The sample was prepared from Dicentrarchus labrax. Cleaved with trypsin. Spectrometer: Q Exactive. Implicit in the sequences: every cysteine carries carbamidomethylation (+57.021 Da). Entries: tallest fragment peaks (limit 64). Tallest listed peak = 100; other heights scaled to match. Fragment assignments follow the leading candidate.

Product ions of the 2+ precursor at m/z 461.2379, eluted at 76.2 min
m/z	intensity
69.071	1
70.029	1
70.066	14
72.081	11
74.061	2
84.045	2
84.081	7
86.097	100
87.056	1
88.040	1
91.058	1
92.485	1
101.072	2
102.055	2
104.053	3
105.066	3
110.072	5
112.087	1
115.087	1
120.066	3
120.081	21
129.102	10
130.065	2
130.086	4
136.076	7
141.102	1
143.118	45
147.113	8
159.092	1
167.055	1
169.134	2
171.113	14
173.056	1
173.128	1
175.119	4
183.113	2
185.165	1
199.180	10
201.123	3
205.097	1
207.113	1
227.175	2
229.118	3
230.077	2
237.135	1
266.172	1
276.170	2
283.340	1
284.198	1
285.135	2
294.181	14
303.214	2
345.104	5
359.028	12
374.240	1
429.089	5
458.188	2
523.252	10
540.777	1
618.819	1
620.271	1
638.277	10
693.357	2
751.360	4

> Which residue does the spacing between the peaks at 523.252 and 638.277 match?
Observed 115.025, residue mass 115.027, matched to aspartate (D).

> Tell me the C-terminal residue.
Lysine (K)

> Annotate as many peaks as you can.
y1 +K: 147.113
y2 +F: 294.181
y5 +GGD: 523.252
y6 +D: 638.277
y7 +L: 751.360
b2 +GL: 171.113
b3 +L: 284.198
y1-H2O: 129.102
y1-NH3: 130.086
y2-H2O: 276.170
y6-H2O: 620.271
a2: 143.118
int DG: 173.056
int LL-CO: 199.180
int LD-CO: 201.123
int LL: 227.175
int LD: 229.118
int DGG: 230.077
int DGGD: 345.104
immonium K-NH3: 84.081
immonium L/I: 86.097
immonium D: 88.040
immonium F: 120.081

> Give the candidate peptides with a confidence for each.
{"GLLDGGDFK": 0.99}

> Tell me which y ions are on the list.
y1, y2, y5, y6 and y7.

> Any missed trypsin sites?
The peptide contains none.

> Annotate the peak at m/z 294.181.
Ion y2 is the peak at m/z 294.181: the last 2 residues (FK), charge 1+.